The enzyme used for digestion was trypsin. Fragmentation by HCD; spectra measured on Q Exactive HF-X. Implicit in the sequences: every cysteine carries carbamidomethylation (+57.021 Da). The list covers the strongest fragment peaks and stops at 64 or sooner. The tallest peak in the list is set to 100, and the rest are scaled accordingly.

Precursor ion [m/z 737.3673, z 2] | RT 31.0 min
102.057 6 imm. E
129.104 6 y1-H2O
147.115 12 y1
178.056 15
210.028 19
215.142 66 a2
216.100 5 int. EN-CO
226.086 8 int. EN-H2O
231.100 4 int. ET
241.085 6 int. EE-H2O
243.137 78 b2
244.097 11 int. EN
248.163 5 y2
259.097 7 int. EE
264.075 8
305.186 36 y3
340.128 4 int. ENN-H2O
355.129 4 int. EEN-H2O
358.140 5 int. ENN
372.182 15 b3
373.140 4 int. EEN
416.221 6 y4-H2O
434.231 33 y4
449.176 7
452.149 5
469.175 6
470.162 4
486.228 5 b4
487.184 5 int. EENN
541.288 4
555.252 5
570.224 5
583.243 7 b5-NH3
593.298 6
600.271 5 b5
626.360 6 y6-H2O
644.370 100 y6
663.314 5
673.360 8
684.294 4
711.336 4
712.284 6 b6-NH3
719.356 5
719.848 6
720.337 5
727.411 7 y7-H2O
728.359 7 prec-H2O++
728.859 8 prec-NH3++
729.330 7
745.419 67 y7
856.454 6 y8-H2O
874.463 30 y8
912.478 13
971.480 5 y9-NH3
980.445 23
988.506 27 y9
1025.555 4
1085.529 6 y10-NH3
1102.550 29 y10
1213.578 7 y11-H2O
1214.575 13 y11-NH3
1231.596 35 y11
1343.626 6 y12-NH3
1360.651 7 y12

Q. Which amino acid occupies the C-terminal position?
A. Lysine (K).

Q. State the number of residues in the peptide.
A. Peptide length = 13 residues.

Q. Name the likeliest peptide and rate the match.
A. IEENNETPIEGTK
Reliability: 99%

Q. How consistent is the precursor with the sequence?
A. Calculated m/z 737.3570 implies an error of +14.0 ppm.